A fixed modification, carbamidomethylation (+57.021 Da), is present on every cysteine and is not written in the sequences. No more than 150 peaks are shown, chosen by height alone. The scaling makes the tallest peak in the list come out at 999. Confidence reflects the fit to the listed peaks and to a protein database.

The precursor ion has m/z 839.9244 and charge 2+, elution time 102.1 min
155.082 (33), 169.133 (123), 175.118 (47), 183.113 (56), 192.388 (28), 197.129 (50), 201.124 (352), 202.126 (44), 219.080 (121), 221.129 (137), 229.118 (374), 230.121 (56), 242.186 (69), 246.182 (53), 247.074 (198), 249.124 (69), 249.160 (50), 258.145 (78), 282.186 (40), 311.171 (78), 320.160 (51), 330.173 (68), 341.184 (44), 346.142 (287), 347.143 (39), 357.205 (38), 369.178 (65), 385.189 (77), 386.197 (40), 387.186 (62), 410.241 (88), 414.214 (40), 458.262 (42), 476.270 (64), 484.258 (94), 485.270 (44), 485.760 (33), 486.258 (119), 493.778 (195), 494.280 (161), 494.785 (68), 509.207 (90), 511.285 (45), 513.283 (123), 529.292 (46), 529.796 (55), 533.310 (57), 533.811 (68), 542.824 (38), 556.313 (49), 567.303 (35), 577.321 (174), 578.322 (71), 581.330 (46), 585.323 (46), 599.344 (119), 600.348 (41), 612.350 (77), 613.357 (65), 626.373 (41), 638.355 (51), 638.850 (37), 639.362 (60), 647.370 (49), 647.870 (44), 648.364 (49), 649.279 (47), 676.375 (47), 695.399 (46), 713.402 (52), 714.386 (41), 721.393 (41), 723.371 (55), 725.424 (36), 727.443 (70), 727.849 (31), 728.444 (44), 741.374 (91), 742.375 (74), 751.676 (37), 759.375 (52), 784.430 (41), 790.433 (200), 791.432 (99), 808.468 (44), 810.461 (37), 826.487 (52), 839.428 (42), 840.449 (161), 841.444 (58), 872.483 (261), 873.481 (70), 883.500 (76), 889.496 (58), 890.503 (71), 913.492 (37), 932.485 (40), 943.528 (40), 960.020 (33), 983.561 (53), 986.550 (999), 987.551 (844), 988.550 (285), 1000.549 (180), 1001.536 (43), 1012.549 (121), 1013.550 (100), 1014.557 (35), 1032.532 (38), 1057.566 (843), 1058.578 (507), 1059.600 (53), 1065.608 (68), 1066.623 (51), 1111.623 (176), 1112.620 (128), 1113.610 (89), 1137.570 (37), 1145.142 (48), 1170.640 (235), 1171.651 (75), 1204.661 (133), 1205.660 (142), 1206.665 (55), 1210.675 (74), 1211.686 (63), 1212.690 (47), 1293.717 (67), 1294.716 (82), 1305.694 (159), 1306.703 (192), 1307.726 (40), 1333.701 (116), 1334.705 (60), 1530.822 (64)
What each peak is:
y1 175.118
a2 219.080
b2 247.074
b3 346.142
b3 M+1 347.143
b4 509.207
y11++ 529.292
y11++ M+1 529.796
y12-NH3++ 577.321
y8 872.483
y8 M+1 873.481
y9 943.528
y10 1000.549
y11 1057.566
y11 M+1 1058.578
y12 1170.640
y12 M+1 1171.651
y13 1333.701
y13 M+1 1334.705
ID: DMVYIGGAPDVATLTR (confidence 0.99)
Chemical formula: C73H119N19O24S
Calculated mass: 1677.8396 Da
Error: -3.2 ppm
Intensity explained: 25%
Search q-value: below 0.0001
Organism: Cricetulus griseus
Precursor neutral mass: 1677.834 Da
Order not fixed by the main ion series: D1-M2, P9-T15
Likely co-fragmented peptide: VETGVLKPGMVVTFAPVNVTTEVK, 3+, precursor 839.13. Ions: b2 229.118, y2 246.182, b4 387.186, y4 476.270, b5 486.258, b6 599.344, y7 790.433, y8 889.496, y9 986.550, b10 1012.549, b11 1111.623, y11 1204.661

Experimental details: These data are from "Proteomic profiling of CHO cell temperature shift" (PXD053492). The sample comes from Cricetulus griseus. Recorded for this sample: strain: CHO-K1 (monoclonal antibody producing); material: cells; medium: SFM-II; treatment: 37 °C (no shift). Proteolytic enzyme: trypsin. Which instrument and fragmentation? Orbitrap Eclipse and HCD.